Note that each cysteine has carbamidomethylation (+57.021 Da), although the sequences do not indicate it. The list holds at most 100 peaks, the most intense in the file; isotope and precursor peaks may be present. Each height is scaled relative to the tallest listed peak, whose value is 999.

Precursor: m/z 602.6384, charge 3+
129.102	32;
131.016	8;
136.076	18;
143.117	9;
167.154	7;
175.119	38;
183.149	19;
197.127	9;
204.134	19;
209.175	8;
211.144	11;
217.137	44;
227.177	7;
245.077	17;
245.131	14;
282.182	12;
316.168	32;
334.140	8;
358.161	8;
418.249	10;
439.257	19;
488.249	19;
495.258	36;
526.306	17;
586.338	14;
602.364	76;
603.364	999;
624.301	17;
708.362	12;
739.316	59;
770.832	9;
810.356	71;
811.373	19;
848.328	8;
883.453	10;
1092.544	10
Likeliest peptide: MIAPILDEIADEYQGK (confidence 0.99)
PTMs: none; Calculated mass: 1804.8917 Da; Precursor error: +0.9 ppm; Backbone bonds with an ion: 9 of 15; Source protein: Thioredoxin 1 (trxA, P0AA27); Residues: 38-53; Organism: Escherichia coli
Matched peaks: 810.356 is y7, 739.316 is y6, 217.137 is a2, 495.258 is y4, 129.102 is y1-H2O, 316.168 is b3, 439.257 is int. PILD, 183.149 is int. PI-CO, 204.134 is y2, 136.076 is immonium Y, 245.077 is int. DE, 526.306 is b5, 624.301 is y5, 245.131 is b2, 282.182 is int. IAP, 211.144 is int. PI, 883.453 is b8, 358.161 is int. LDE, 227.177 is int. IL

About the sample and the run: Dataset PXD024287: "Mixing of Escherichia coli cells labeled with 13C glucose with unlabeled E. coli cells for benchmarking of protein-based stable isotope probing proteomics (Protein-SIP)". organism=Escherichia coli. Sample details: strain: K-12; material: cell pellet; medium: M9 minimal medium with glucose. enzyme=trypsin. Acquisition: HCD on Q Exactive Plus.